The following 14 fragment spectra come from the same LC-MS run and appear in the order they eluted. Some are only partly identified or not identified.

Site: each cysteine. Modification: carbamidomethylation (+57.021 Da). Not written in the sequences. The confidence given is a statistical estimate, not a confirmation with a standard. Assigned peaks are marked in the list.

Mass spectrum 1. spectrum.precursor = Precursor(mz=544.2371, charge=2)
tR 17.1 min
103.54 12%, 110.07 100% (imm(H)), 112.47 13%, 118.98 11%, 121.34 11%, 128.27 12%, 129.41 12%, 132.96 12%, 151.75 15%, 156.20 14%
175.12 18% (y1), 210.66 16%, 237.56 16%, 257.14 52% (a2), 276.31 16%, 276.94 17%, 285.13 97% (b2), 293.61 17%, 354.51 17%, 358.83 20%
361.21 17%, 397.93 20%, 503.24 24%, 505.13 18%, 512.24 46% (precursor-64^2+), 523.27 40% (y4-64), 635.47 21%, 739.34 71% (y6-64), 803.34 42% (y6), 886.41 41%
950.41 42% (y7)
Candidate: HFTDHM(ox)QR, probability 90%
Monoisotopic mass: 1086.4665 Da | Bonds covered: 3 of 7 | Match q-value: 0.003

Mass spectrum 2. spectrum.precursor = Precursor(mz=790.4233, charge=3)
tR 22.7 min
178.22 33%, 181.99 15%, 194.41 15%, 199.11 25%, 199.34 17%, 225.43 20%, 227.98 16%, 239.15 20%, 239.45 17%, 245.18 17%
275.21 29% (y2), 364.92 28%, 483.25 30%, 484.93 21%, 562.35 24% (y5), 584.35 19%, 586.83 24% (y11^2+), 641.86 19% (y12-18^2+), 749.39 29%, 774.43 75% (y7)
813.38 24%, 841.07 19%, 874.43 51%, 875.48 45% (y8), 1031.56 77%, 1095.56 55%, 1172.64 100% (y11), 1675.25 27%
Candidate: VKDM(ox)IEHSLKPTVTPDTSVKK, probability 90%
Monoisotopic mass: 2368.2672 Da | Bonds covered: 5 of 20 | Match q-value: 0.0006

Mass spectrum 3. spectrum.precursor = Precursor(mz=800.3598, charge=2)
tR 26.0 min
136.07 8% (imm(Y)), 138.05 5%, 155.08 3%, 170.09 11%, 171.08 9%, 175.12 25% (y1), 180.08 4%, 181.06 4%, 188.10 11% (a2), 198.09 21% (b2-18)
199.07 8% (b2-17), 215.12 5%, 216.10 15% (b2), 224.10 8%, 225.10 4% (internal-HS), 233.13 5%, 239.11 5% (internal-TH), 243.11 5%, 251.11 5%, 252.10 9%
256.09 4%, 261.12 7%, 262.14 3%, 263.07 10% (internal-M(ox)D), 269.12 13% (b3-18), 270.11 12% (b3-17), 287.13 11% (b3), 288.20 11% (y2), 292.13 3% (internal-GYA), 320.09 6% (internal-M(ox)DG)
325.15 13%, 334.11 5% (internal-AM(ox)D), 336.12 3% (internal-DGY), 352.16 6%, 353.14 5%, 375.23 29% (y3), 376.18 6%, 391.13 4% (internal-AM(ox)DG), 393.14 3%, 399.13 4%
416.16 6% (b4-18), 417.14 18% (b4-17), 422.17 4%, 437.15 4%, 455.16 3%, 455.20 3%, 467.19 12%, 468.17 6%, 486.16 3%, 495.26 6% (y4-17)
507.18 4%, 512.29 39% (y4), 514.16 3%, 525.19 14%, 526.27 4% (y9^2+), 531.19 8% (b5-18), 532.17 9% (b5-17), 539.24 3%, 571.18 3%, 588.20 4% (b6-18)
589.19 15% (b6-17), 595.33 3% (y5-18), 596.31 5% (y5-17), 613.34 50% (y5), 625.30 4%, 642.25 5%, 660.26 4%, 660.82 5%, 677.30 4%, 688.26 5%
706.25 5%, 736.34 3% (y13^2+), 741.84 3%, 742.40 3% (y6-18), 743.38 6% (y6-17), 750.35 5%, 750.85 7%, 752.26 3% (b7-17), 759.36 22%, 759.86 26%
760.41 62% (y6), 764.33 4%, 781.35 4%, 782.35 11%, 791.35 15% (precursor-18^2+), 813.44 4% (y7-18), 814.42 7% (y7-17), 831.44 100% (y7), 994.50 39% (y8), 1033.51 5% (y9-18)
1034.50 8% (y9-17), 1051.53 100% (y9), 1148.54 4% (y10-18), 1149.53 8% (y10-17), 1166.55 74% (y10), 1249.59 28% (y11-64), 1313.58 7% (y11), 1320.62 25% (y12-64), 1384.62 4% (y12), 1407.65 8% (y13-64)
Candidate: QSAM(ox)DGYAFTHSIR, probability 99%
Monoisotopic mass: 1598.7147 Da | Bonds covered: 13 of 13 | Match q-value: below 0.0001

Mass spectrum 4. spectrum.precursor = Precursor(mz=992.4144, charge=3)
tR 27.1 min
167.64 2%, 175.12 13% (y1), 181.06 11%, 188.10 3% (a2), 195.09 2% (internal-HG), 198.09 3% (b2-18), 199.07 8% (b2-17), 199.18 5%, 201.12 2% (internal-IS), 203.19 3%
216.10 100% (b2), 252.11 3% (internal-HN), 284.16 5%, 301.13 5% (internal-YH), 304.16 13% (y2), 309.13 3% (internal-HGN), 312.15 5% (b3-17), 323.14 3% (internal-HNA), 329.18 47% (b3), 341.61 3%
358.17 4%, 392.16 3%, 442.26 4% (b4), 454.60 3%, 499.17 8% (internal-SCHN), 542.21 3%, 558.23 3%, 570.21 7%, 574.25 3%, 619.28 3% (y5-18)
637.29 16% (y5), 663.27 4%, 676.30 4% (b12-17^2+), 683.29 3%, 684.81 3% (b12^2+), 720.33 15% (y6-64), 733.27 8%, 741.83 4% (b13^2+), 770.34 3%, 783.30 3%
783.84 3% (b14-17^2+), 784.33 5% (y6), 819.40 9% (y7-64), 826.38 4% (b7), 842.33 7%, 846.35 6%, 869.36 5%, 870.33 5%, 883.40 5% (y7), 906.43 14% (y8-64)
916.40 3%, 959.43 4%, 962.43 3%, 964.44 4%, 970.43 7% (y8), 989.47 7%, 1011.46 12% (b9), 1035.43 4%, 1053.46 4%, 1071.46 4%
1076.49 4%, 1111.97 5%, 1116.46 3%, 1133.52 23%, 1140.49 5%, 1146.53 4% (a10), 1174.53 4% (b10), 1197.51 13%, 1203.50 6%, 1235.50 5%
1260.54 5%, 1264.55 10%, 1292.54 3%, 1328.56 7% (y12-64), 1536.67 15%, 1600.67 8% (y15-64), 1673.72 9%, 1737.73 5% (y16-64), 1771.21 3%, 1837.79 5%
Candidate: SQLISCHNAYHGNTM(ox)GSMSVM(ox)GFEER, probability 60%; alternatively SQLISCHNAYHGNTMGSM(ox)SVM(ox)GFEER, probability 35%
The fragments leave the site open.

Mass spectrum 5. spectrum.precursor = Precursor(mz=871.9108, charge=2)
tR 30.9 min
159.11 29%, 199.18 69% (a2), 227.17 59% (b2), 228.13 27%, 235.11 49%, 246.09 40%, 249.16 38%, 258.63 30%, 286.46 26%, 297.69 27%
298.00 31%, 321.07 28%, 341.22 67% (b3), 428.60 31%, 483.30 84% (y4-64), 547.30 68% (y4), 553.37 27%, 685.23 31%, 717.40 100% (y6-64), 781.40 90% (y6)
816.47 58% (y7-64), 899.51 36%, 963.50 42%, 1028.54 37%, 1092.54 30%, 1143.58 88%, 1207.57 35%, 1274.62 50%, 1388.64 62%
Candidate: ILNMDEM(ox)VSFPM(ox)RK, probability 70%; alternatively ILNM(ox)DEMVSFPM(ox)RK, probability 20%
The fragments leave the site open.

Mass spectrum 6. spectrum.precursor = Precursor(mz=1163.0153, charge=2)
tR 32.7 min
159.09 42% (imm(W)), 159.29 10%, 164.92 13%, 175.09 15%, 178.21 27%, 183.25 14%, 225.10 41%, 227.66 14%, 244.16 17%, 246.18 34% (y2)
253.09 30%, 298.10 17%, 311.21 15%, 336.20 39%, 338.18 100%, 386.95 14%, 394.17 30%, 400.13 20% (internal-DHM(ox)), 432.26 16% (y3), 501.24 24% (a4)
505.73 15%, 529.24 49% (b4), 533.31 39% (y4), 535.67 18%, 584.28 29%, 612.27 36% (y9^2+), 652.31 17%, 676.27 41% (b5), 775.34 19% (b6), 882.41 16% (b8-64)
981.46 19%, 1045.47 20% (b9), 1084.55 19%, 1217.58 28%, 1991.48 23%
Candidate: YIDHM(ox)VGNVGWNEM(ox)NTWVK, probability 90%
Monoisotopic mass: 2324.0354 Da | Bonds covered: 8 of 18 | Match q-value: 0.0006

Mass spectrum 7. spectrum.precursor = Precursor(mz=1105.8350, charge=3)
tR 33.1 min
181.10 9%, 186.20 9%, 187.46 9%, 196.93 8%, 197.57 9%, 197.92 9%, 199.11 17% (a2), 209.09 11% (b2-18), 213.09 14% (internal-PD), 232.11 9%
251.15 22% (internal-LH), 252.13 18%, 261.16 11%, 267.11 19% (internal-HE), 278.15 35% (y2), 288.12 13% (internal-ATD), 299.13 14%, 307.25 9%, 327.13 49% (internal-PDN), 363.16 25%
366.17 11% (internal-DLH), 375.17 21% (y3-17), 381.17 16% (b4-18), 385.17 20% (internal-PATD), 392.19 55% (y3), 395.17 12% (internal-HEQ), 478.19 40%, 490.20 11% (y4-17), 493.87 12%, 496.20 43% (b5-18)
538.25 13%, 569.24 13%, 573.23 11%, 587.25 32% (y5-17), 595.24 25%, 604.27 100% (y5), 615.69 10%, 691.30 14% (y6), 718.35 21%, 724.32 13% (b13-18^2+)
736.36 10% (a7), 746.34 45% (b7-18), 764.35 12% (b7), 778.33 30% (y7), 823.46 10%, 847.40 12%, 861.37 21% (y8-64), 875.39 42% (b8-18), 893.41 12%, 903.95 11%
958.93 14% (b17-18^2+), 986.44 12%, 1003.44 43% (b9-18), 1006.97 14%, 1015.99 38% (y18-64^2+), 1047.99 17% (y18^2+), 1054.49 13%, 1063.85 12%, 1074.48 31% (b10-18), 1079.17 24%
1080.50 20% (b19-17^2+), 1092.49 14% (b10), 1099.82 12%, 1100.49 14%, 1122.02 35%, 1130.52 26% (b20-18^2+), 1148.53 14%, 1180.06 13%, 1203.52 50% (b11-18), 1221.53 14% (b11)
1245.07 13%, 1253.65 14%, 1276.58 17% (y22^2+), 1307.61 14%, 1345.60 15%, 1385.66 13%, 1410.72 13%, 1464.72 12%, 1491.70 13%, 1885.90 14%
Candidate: EPATDLHEQAEPFTRPDLETIM(ox)SSPDNMK, probability 90%
Monoisotopic mass: 3314.5071 Da | Bonds covered: 8 of 28 | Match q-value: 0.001

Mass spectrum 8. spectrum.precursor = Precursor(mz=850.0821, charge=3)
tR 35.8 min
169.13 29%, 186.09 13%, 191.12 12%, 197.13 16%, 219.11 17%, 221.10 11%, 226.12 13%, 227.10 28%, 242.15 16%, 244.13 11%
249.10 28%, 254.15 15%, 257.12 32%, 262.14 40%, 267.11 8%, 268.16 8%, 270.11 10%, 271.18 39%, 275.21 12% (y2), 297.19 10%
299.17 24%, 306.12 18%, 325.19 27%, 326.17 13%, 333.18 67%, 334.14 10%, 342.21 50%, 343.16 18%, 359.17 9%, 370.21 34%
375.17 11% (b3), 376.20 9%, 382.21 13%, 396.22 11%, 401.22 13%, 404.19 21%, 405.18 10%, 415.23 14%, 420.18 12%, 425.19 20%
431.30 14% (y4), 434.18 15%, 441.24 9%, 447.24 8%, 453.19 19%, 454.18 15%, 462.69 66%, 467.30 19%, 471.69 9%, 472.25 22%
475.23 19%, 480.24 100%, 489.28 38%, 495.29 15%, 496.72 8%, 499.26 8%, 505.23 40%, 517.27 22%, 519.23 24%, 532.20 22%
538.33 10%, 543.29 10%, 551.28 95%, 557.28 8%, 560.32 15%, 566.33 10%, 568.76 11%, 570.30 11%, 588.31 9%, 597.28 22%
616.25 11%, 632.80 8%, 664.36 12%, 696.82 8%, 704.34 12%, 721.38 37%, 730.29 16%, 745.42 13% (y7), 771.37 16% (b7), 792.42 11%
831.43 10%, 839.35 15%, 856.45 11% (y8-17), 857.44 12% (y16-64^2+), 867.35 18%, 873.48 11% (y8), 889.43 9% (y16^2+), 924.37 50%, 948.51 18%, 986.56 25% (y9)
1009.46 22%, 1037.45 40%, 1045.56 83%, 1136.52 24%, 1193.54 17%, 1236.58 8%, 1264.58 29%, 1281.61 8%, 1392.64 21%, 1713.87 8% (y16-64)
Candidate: MKDAPEVPGDFDM(ox)ILQNAEGVKK, probability 90%
Monoisotopic mass: 2547.2349 Da | Bonds covered: 7 of 22 | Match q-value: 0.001

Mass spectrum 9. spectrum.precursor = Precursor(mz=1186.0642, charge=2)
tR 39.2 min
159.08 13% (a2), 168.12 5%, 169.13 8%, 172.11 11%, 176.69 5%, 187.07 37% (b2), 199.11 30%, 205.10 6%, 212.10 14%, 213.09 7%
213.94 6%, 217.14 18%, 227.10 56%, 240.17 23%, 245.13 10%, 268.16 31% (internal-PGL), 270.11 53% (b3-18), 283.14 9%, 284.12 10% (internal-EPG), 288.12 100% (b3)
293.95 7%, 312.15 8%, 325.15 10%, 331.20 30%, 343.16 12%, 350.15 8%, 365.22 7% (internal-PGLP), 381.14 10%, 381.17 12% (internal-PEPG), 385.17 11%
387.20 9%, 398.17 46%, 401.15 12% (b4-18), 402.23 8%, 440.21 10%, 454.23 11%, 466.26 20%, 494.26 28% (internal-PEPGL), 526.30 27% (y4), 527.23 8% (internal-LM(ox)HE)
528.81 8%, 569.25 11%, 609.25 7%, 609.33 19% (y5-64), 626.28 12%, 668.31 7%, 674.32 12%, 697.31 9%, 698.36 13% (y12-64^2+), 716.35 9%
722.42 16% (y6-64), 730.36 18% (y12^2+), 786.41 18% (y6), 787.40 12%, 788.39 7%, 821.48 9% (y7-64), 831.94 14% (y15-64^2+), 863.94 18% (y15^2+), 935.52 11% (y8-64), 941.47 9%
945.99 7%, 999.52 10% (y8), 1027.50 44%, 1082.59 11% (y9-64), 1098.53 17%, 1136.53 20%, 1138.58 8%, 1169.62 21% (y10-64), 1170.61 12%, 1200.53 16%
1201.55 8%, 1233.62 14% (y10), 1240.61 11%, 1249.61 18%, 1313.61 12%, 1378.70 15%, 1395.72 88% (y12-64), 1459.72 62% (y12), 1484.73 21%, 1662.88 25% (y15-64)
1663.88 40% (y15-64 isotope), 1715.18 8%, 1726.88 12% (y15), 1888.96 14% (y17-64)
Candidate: GETMPEPGLPESFNVLM(ox)HELK, probability 90%
Monoisotopic mass: 2370.1236 Da | Bonds covered: 8 of 20 | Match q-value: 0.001

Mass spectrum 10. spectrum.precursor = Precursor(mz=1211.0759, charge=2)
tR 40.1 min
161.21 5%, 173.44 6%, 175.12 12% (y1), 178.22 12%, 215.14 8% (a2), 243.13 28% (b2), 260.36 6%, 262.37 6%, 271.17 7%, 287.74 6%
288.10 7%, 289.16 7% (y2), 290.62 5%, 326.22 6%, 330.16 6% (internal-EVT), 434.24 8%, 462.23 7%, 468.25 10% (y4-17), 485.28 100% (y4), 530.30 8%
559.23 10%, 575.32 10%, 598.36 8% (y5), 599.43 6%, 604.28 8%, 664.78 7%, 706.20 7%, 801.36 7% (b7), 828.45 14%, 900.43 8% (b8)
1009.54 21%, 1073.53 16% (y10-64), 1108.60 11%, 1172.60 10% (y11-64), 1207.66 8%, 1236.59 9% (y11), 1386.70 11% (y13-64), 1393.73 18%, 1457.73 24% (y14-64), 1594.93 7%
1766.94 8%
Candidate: IEVTEDNVADVVSM(ox)M(ox)TGIPVNR, probability 90%
Monoisotopic mass: 2420.1563 Da | Bonds covered: 8 of 21 | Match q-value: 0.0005

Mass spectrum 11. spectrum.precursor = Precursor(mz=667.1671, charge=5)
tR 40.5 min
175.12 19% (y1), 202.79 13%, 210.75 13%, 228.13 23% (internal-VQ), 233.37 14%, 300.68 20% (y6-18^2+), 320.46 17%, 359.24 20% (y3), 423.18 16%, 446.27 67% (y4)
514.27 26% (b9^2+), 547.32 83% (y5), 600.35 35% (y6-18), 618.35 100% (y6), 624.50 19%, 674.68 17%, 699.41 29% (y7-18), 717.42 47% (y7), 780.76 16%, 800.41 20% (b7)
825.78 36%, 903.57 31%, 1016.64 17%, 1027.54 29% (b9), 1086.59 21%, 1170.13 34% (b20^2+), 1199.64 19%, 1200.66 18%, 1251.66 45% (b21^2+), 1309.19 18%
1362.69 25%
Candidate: VTDKEVQINIFEIKRPELDAYLVATSIAR, probability 90%
Monoisotopic mass: 3330.8187 Da | Bonds covered: 10 of 28 | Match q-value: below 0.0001

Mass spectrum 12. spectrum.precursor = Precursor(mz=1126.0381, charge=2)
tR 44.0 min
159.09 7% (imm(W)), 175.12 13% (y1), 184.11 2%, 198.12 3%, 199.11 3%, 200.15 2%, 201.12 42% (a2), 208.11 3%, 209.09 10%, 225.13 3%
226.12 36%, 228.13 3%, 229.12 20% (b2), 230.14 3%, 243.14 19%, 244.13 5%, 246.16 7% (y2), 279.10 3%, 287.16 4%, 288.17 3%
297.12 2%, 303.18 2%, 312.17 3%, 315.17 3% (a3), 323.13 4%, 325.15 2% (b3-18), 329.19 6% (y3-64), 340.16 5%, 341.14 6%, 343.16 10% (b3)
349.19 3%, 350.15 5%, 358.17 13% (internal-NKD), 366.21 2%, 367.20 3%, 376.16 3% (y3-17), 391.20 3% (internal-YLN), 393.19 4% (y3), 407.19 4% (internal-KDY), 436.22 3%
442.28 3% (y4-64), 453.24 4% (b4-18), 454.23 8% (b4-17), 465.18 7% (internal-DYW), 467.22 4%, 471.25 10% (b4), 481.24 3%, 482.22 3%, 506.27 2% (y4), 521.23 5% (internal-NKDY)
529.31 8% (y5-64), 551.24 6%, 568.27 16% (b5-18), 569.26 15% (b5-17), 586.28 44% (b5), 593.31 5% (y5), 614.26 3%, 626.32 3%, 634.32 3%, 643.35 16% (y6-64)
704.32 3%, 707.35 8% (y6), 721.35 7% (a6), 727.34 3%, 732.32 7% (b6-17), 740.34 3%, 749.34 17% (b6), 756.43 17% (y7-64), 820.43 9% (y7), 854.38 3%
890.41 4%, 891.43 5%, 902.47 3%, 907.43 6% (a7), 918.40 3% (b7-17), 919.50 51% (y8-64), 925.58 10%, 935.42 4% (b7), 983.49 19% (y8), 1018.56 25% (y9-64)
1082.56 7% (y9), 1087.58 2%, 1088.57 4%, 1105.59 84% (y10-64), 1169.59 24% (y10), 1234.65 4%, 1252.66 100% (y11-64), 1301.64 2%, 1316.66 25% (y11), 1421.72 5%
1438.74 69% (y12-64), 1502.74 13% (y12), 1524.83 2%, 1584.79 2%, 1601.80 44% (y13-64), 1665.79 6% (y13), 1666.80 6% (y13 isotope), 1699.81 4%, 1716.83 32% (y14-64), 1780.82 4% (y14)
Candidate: DLNKDYWFSVYLNSIM(ox)AR, probability 99%
Monoisotopic mass: 2250.0779 Da | Bonds covered: 16 of 17 | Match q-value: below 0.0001

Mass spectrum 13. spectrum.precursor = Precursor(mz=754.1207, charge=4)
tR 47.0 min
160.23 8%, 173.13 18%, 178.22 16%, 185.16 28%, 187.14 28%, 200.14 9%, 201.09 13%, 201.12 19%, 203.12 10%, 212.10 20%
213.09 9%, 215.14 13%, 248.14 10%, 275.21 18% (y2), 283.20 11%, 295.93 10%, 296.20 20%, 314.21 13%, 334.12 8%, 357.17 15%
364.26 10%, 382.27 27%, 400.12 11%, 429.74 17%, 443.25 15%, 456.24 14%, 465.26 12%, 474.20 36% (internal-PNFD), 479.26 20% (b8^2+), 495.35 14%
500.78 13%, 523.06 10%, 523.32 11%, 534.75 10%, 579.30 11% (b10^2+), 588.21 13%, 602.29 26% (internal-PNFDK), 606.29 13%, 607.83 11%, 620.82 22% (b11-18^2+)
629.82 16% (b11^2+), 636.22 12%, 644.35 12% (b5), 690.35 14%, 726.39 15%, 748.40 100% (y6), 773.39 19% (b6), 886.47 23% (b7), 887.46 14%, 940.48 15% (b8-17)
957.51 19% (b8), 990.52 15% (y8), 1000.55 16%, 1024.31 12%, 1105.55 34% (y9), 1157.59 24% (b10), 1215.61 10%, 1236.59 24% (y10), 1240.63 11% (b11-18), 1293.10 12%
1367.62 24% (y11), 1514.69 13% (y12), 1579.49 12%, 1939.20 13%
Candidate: FKRPDELAAETIQFMMDELPNFDKK, probability 99%
Monoisotopic mass: 3012.4725 Da | Bonds covered: 13 of 24 | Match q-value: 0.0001

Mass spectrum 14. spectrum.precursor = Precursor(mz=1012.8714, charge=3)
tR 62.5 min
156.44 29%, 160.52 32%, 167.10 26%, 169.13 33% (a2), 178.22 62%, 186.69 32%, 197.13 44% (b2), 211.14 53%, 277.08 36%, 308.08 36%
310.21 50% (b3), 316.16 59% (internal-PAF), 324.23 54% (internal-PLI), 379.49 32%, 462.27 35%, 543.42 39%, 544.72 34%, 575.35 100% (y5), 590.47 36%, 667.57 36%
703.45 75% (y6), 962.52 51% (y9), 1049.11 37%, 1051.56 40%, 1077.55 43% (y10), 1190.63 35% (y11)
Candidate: VPLIFFIVFALM(ox)EYFIDSGDKPAFIK, probability 90%
Monoisotopic mass: 3035.6122 Da | Bonds covered: 7 of 25 | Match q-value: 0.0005

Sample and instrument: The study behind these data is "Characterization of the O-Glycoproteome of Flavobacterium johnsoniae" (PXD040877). Sampled organism(s): Flavobacterium johnsoniae UW101. The sample: strain: UW101; material: soluble fraction; extract: SDS-PAGE gel bands, trypsin digest. Digestion: trypsin. Spectra from Orbitrap Fusion Lumos.